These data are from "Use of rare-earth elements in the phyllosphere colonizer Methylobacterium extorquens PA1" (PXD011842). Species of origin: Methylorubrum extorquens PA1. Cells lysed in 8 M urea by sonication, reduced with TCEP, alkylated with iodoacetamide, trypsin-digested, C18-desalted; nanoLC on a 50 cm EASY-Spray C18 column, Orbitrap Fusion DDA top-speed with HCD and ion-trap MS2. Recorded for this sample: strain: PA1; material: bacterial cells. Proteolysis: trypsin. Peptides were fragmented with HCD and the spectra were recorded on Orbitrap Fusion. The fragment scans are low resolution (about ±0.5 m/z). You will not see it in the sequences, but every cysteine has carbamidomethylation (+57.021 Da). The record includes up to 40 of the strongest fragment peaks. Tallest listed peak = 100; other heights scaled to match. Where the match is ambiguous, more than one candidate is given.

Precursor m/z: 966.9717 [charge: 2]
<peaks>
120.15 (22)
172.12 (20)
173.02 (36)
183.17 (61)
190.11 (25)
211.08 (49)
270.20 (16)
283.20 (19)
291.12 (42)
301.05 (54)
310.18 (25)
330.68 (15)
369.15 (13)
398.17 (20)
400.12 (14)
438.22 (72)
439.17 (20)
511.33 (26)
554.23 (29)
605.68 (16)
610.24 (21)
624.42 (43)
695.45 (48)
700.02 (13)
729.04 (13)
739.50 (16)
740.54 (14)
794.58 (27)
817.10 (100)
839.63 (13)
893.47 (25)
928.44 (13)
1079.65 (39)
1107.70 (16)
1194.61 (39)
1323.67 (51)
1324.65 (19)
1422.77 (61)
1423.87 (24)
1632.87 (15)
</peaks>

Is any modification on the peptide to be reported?
No, none to report.

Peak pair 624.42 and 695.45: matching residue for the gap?
The match is alanine (A): gap 71.03, residue mass 71.04.

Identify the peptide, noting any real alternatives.
DGQPIVEDGEVVAWFSGK
Posterior probability: 99%

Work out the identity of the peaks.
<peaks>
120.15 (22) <imm. F>
172.12 (20) <none>
173.02 (36) <b2>
183.17 (61) <none>
190.11 (25) <none>
211.08 (49) <none>
270.20 (16) <none>
283.20 (19) <b3-H2O>
291.12 (42) <y3>
301.05 (54) <b3>
310.18 (25) <none>
330.68 (15) <none>
369.15 (13) <none>
398.17 (20) <b4>
400.12 (14) <none>
438.22 (72) <y4>
439.17 (20) <y4 13C>
511.33 (26) <b5>
554.23 (29) <none>
605.68 (16) <none>
610.24 (21) <b6>
624.42 (43) <y5>
695.45 (48) <y6>
700.02 (13) <none>
729.04 (13) <none>
739.50 (16) <b7>
740.54 (14) <none>
794.58 (27) <y7>
817.10 (100) <y15(2+)>
839.63 (13) <none>
893.47 (25) <y8>
928.44 (13) <none>
1079.65 (39) <y10>
1107.70 (16) <none>
1194.61 (39) <y11>
1323.67 (51) <y12>
1324.65 (19) <y12 13C>
1422.77 (61) <y13>
1423.87 (24) <y13 13C>
1632.87 (15) <y15>
</peaks>

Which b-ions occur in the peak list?
b2, b3, b4, b5, b6 and b7.